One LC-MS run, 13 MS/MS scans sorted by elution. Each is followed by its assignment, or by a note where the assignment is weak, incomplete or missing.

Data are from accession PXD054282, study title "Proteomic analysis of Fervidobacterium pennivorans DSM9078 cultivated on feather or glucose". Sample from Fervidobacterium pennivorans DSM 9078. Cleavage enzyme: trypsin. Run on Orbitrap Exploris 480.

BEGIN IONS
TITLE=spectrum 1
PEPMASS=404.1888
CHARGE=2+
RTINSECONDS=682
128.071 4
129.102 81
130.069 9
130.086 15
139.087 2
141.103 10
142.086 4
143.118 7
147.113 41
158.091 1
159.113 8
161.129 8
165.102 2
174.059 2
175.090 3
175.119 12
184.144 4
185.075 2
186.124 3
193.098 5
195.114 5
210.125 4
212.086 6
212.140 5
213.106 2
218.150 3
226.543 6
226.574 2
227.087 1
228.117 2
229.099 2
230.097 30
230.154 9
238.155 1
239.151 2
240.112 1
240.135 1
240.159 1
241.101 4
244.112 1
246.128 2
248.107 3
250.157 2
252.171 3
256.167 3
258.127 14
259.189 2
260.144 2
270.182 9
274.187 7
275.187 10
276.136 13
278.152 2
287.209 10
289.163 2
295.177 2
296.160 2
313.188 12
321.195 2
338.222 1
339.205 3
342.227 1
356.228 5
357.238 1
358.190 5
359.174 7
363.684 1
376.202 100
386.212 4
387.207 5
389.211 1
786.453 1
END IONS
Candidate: none found
Observed mass: 806.363 Da

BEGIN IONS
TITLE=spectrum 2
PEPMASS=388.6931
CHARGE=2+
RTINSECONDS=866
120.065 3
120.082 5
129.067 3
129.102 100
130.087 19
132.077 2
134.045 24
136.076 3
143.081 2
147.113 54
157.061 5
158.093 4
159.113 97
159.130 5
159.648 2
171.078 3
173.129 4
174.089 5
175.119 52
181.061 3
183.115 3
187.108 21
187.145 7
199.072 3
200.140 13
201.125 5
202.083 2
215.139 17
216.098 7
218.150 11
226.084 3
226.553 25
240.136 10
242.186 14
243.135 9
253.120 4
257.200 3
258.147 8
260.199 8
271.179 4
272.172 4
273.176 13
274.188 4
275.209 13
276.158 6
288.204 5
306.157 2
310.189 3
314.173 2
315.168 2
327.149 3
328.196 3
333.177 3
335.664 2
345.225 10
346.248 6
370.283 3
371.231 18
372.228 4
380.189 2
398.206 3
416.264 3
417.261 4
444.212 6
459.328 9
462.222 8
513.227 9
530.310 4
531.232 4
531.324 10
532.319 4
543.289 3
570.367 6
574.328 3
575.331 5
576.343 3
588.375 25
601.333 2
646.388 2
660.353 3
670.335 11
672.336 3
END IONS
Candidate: NSIEDAK [tentative, 60%]
Observed mass: 775.372 Da
Peak annotations: y1-H2O (129.102), y1 (147.113), y1-NH3 (130.087), y2-H2O (200.140), y2 (218.150), y4 (462.222), b4 (444.212), y2-NH3 (201.125), a2 (174.089), y3 (333.177), b3 (315.168), b2 (202.083)

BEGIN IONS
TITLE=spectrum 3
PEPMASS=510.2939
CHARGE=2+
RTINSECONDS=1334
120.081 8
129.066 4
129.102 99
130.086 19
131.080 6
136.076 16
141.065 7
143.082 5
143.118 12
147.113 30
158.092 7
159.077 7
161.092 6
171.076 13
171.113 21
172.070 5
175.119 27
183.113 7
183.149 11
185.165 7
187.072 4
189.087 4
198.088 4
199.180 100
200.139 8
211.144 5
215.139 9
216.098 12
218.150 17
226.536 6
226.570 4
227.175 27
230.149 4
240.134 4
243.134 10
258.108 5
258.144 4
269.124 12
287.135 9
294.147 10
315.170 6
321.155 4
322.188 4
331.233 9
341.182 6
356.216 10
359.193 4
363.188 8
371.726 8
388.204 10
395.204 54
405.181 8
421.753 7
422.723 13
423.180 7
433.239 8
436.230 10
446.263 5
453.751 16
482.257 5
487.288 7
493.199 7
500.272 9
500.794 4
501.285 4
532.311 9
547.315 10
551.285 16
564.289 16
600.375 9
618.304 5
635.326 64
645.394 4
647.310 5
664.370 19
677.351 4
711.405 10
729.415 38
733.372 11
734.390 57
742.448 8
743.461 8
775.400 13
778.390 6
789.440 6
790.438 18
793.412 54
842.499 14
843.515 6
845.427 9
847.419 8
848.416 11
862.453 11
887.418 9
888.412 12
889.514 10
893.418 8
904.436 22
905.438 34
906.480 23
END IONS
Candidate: IIEIKEM[+15.9949]K [good, 90%]
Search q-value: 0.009
Protein's organism: Fervidobacterium pennivorans
Observed mass: 1018.573 Da
Peak annotations: a2 (199.180), y1-H2O (129.102), y6 (793.412), y6-CH4SO (729.415), y1 (147.113), b2 (227.175), y1-NH3 (130.086), y5 (664.370), y4 (551.285), y7(2+) (453.751), y7-CH4SO (842.499), y6-H2O (775.400), y2 (294.147), b3 (356.216), y6-H2O(2+) (388.204), y5-CH4SO (600.375), internal EIKE (500.272), y3-H2O (405.181), y7-CH4SO(2+) (421.753), y4-CH4SO (487.288), y2-CH4SO (230.149), prec-H2O(2+) (501.285), y3-CH4SO (359.193)
Probable co-eluting peptide: ASQVAQNFR (2+), giving b2 (159.077), y1 (175.119), b3 (287.135), y2 (322.188), y3 (436.230), y4 (564.289), y5 (635.326), y6 (734.390), y7 (862.453)

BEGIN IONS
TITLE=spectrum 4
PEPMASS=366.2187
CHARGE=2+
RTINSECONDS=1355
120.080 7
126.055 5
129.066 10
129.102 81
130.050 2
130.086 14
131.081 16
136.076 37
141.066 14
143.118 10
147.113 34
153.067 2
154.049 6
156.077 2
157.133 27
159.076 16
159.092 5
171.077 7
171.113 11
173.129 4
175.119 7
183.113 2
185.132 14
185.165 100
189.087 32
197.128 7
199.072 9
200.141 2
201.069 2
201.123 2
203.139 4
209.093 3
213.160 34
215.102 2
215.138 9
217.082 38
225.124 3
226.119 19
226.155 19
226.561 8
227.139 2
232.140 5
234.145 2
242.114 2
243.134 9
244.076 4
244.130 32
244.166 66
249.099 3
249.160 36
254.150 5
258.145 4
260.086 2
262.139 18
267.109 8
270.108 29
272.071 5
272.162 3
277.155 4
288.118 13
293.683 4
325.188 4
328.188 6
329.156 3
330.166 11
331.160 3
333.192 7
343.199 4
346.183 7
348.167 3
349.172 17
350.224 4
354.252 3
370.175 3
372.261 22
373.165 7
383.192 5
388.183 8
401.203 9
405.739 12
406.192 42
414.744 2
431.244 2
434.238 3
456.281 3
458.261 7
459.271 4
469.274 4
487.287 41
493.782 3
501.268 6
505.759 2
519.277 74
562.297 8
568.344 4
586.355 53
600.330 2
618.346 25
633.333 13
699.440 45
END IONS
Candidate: IVIGSDK [firm, 98%]
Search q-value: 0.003
Protein's organism: Fervidobacterium pennivorans
Observed mass: 730.423 Da
Peak annotations: a2 (185.165), y1-H2O (129.102), y5 (519.277), y4 (406.192), y1 (147.113), b2 (213.160), y2-H2O (244.130), y6 (618.346), y2 (262.139), y3 (349.172), y1-NH3 (130.086), y4-H2O (388.183), y5-H2O (501.268), internal IGS (258.145), y3-H2O (331.160), internal GSD (260.086), y6-H2O (600.330)
Probable co-eluting peptide: IASELVDKPK (3+), giving y2 (244.166), b3 (272.162), y3 (372.261), b4 (401.203), y4 (487.287), y5 (586.355), y6 (699.440)

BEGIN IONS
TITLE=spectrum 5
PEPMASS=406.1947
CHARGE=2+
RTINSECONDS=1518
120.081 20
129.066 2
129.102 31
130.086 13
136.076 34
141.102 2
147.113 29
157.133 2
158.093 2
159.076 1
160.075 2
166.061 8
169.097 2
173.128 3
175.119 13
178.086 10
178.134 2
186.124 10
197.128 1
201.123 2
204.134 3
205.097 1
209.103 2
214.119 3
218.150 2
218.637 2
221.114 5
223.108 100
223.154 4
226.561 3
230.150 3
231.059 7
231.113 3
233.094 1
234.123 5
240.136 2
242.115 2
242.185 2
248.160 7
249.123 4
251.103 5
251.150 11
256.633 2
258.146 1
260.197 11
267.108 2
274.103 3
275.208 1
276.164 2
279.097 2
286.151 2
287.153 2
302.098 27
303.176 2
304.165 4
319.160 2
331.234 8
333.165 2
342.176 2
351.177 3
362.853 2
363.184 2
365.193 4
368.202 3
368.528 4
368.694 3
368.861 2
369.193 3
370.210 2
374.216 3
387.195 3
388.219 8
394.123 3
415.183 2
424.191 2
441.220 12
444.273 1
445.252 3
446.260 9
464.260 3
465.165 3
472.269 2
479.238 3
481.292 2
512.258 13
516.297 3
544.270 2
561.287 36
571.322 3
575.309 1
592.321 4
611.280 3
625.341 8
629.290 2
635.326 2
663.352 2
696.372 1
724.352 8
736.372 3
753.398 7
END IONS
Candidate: SYDDALK [good, 95%]
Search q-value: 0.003
Protein's organism: Fervidobacterium pennivorans
Observed mass: 810.375 Da
Peak annotations: a2 (223.108), y5 (561.287), immonium Y (136.076), y1-H2O (129.102), y1 (147.113), internal DDA (302.098), y1-NH3 (130.086), y2 (260.197), y4 (446.260), y3 (331.234), y6 (724.352), internal DD (231.059), b2 (251.103), internal YDD (394.123), internal DDAL (415.183), y2-H2O (242.185), internal YD (279.097), b2-H2O (233.094)

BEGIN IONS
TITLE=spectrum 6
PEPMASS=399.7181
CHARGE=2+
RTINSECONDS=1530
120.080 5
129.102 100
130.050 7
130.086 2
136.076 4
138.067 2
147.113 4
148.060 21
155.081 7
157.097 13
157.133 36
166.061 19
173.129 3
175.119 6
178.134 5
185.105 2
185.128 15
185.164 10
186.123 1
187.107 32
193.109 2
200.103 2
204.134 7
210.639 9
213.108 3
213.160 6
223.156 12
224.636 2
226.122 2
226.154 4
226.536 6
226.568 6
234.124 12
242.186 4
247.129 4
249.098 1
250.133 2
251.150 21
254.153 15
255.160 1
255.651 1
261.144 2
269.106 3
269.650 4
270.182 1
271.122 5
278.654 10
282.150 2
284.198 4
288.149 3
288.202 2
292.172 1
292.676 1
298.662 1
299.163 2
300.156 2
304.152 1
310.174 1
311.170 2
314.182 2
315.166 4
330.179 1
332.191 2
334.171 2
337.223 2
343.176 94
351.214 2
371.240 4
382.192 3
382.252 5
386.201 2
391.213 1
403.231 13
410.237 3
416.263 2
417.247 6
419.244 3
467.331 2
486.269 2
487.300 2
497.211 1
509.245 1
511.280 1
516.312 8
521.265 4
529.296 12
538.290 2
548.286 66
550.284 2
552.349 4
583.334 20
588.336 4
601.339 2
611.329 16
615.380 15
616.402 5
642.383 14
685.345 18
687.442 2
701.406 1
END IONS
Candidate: unassigned
Observed mass: 797.422 Da

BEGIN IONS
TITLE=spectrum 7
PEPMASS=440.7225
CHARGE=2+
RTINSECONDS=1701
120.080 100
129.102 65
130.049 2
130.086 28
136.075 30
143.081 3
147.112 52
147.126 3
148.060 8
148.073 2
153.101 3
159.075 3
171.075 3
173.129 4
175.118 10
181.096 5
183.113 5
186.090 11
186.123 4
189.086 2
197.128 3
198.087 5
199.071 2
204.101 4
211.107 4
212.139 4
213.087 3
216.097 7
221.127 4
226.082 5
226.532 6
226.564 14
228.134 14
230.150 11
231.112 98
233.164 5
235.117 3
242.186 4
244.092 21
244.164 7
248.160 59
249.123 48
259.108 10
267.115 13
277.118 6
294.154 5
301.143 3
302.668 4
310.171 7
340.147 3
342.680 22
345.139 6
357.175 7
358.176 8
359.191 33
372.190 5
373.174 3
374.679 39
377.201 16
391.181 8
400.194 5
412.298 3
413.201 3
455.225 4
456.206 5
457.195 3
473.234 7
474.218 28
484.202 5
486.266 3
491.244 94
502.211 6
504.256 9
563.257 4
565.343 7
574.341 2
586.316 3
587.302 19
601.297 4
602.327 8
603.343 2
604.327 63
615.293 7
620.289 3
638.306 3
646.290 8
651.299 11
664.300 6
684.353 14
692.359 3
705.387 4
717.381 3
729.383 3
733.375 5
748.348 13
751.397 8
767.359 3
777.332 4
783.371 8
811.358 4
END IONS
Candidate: EFLNETK [firm, 98%]
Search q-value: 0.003
Protein's organism: Fervidobacterium pennivorans
Observed mass: 879.430 Da
Peak annotations: immonium F (120.080), y4 (491.244), y1-H2O (129.102), y5 (604.327), y2 (248.160), y1 (147.112), a2 (249.123), y3-H2O (359.191), y1-NH3 (130.086), y4-NH3 (474.218), internal NE (244.092), y5-NH3 (587.302), y3 (377.201), internal LN (228.134), y2-H2O (230.150), b2-H2O (259.108), y6 (751.397), internal NE-CO (216.097), internal LNE (357.175), y4-H2O (473.234), b2 (277.118), internal NET (345.139), y5-NH3(2+) (294.154), internal NE-H2O (226.082), b3-H2O (372.190), y5(2+) (302.668), y5-H2O (586.316)

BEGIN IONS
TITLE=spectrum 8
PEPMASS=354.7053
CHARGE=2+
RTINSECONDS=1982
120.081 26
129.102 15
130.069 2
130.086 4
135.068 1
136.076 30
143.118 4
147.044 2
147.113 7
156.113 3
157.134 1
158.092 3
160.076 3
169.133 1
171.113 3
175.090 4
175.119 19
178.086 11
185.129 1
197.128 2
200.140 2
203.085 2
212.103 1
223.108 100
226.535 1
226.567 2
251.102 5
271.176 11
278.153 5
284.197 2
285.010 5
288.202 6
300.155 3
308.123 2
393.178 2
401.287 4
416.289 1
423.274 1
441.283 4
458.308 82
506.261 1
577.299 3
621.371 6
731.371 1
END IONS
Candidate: no confident match
Observed mass: 707.396 Da

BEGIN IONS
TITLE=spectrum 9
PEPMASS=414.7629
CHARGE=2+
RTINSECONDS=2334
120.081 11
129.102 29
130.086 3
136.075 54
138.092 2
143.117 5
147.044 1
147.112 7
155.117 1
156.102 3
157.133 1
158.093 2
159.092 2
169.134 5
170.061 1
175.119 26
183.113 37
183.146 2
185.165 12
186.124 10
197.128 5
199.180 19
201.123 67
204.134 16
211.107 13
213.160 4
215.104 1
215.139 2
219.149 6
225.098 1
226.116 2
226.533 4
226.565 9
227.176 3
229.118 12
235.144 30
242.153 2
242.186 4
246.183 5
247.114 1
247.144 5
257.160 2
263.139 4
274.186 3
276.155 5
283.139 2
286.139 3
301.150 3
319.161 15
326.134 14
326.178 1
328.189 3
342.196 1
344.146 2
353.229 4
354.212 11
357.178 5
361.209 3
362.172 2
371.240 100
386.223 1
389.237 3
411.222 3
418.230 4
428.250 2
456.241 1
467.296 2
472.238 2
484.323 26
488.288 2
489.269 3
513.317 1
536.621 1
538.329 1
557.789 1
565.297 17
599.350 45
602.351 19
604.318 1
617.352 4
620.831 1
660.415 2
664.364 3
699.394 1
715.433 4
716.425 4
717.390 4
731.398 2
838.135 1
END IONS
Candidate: IILQDVK [good, 90%]
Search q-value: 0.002
Protein's organism: Fervidobacterium pennivorans
Observed mass: 827.511 Da
Peak annotations: y1-H2O (129.102), a2 (199.180), y5 (602.351), y1 (147.112), y2 (246.183), y6 (715.433), b2 (227.176), y1-NH3 (130.086), y4 (489.269), y3 (361.209), y4-NH3 (472.238)
Probable co-eluting peptide: EVDIPVR (2+), giving y1 (175.119), b2 (229.118), y2 (274.186), b3 (344.146), y3 (371.240), y4 (484.323), y5 (599.350)

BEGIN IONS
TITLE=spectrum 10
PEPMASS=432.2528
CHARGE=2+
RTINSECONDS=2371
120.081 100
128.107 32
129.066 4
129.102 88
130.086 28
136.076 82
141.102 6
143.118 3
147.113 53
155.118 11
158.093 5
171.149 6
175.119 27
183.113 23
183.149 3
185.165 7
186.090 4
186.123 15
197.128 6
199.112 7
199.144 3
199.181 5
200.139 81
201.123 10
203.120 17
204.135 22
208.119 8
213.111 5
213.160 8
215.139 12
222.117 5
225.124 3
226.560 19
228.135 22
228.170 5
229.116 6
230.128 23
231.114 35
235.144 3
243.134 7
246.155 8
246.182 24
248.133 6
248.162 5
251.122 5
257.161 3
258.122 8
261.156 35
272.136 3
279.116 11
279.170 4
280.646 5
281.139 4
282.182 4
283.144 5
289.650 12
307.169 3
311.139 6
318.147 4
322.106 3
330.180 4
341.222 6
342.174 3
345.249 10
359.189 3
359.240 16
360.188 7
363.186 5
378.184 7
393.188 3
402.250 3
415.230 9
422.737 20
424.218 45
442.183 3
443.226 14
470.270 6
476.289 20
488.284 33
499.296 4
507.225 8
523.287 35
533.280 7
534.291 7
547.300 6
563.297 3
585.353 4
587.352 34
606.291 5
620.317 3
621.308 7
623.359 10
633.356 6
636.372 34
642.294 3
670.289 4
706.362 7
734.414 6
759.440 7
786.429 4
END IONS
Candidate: no peptide assigned
Observed mass: 862.491 Da
A peptide near this m/z would explain some peaks: GKSSM[+15.9949]YFMVVK (3+), giving y1 (147.113), b2 (186.123), y2 (246.182), y3 (345.249), b4 (360.188), y4 (476.289), b5 (507.225), y5 (623.359), b6 (670.289)

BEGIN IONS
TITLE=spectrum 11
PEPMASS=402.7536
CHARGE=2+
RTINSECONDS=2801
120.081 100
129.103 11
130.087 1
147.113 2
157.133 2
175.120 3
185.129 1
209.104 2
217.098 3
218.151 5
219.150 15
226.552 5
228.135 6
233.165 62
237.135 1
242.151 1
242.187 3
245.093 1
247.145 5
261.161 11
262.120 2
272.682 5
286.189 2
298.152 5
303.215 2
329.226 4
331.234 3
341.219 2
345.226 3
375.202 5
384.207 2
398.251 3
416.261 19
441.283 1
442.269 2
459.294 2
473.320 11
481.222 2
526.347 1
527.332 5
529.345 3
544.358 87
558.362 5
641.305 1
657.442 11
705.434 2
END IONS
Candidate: FIPTKAK [speculative, 30%]
Observed mass: 803.493 Da
Peak annotations: immonium F (120.081), a2 (233.165), y1-H2O (129.103), b2 (261.161), y6 (657.442), y2 (218.151), y1 (147.113), y1-NH3 (130.087)

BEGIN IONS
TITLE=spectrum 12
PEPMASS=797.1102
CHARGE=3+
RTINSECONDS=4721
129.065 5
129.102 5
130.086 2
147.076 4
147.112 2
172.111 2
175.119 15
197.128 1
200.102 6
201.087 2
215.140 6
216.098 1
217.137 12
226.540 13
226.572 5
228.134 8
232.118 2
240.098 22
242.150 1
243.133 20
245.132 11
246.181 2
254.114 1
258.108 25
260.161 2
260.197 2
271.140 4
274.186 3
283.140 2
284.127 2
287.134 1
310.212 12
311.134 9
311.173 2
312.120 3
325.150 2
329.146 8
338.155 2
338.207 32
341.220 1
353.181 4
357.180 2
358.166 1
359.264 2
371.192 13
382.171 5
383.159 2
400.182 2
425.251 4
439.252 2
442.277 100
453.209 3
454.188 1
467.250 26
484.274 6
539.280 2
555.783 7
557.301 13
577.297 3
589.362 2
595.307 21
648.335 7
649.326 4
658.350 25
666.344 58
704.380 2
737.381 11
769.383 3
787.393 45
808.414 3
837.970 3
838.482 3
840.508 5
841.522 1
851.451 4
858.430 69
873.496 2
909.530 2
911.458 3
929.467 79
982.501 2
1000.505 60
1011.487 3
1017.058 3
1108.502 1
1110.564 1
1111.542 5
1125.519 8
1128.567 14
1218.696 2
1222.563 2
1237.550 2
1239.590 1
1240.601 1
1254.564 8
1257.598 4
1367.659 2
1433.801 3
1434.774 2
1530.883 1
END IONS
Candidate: MLITNAAGAINTSYKPGDIVLVK [fair, 80%]
Observed mass: 2388.309 Da
Peak annotations: a2 (217.137), b2 (245.132), y1-H2O (129.102), y8 (840.508), y16(2+) (837.970), y13 (1433.801), y1 (147.112), y2 (246.181), y11 (1218.696), y17(2+) (873.496), y1-NH3 (130.086), y3 (359.264)

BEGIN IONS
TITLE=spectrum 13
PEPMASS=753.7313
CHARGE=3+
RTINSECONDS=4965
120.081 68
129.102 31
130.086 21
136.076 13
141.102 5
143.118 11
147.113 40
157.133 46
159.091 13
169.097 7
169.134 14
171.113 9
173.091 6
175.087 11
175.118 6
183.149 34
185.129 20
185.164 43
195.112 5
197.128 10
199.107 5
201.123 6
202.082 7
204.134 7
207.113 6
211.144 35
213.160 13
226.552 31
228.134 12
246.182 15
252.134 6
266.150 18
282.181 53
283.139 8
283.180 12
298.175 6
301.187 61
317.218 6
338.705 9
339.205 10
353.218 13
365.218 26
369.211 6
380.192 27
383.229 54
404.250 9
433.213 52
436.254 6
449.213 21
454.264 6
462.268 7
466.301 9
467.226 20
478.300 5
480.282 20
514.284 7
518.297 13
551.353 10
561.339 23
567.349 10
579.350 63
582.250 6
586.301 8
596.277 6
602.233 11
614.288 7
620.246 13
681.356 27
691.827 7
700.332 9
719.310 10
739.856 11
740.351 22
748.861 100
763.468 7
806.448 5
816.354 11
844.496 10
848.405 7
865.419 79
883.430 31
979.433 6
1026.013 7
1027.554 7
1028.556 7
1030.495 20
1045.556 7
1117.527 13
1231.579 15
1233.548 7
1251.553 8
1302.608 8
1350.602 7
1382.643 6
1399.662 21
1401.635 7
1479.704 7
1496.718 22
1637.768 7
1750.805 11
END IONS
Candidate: no reliable match
Observed mass: 2258.172 Da